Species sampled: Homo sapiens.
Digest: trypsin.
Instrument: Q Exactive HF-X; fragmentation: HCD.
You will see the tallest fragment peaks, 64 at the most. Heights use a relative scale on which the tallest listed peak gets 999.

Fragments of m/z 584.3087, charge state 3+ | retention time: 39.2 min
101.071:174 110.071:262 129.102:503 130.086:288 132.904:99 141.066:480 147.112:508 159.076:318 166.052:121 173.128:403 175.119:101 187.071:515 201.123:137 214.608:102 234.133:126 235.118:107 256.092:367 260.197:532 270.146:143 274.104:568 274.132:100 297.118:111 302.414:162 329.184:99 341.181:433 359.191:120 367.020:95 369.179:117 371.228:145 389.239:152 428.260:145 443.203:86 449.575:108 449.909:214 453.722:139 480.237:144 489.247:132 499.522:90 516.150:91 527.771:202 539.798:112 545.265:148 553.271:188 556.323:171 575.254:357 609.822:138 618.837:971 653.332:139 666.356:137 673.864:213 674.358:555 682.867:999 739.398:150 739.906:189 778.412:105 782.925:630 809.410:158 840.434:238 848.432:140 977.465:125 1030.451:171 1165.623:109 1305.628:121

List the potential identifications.
ADSLQASLRPHADELK (confidence 99%)

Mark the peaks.
101.071 (imm. Q); 110.071 (imm. H); 129.102 (y1-H2O); 130.086 (y1-NH3); 147.112 (y1); 159.076 (a2); 173.128 (SL-CO internal); 187.071 (b2); 201.123 (SL internal); 235.118 (PH internal); 256.092 (b3-H2O); 260.197 (y2); 274.104 (b3); 329.184 (SLQ internal); 369.179 (b4-H2O); 371.228 (y3-H2O); 389.239 (y3); 428.260 (ASLR internal); 539.798 (y9++); 609.822 (y11-H2O++); 618.837 (y11++); 673.864 (y12-H2O++); 674.358 (y12-NH3++); 682.867 (y12++); 739.398 (y13++); 739.906 (y13++ isotope); 782.925 (y14++); 809.410 (y7); 840.434 (y15++); 1165.623 (y10)

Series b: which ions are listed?
b2 and b3.

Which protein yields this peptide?
Apolipoprotein A-IV (APOA4, P06727), residues 172 to 187.